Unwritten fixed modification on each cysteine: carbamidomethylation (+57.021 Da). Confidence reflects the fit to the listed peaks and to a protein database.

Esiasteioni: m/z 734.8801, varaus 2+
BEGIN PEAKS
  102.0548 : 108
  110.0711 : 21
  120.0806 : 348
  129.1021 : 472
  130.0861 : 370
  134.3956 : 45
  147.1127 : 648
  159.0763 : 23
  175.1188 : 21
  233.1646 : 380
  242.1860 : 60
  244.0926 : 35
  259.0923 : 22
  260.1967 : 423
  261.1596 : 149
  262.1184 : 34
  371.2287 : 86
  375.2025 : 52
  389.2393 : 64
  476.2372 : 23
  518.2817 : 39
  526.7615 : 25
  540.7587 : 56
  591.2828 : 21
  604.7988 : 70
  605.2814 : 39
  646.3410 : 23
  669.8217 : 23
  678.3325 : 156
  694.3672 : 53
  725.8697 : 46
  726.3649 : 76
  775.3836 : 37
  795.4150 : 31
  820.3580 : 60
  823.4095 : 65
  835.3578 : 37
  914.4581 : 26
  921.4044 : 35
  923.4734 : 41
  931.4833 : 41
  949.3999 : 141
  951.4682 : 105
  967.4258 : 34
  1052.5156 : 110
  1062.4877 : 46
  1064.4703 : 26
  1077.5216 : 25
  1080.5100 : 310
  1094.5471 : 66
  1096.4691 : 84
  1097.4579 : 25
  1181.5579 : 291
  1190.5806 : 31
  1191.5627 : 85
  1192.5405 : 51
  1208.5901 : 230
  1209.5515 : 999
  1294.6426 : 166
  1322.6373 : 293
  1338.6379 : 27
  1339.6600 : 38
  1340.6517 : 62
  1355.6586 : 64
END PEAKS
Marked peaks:
y1	147.1127
y2	260.1967
y3	389.2393
y4	518.2817
y5	646.3410
y6	775.3836
y7	931.4833
y8	1094.5471
y9	1208.5901
y9++	604.7988
y10	1355.6586
y10++	678.3325
b2	261.1596
b3	375.2025
b5	694.3672
b6	823.4095
b7	951.4682
b7++	476.2372
b8	1080.5100
b8++	540.7587
b9	1209.5515
b9++	605.2814
b10	1322.6373
y1-H2O	129.1021
y1-NH3	130.0861
y2-H2O	242.1860
y3-H2O	371.2287
y7-NH3	914.4581
y8-NH3	1077.5216
y9-H2O	1190.5806
y10-NH3	1338.6379
y10-NH3++	669.8217
a2	233.1646
a6	795.4150
a7	923.4734
a8	1052.5156
a9	1181.5579
a10	1294.6426
parent-H2O++	725.8697
parent-NH3++	726.3649
internal EE	259.0923
internal FN	262.1184
immonium E	102.0548
immonium F	120.0806
Rank 1: LFNYREQEELK (good)
PTMs: none
Elemental formula: C66H101N17O21
Calculated monoisotopic mass: 1467.7358 Da
Precursor mass error: +6.7 ppm
Backbone bonds with an ion: 10 of 10
Source protein: Complement C3 (C3, P01027)
Residues: 851-861
Taxon: Mus musculus

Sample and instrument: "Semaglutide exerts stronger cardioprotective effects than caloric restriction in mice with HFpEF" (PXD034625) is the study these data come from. Origin (species): Mus musculus. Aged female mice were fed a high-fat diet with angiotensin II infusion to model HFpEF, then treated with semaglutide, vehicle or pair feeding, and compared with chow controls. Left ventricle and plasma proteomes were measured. Sample conditions: material: blood plasma. Cleavage enzyme: trypsin. The peptide ions were fragmented by HCD.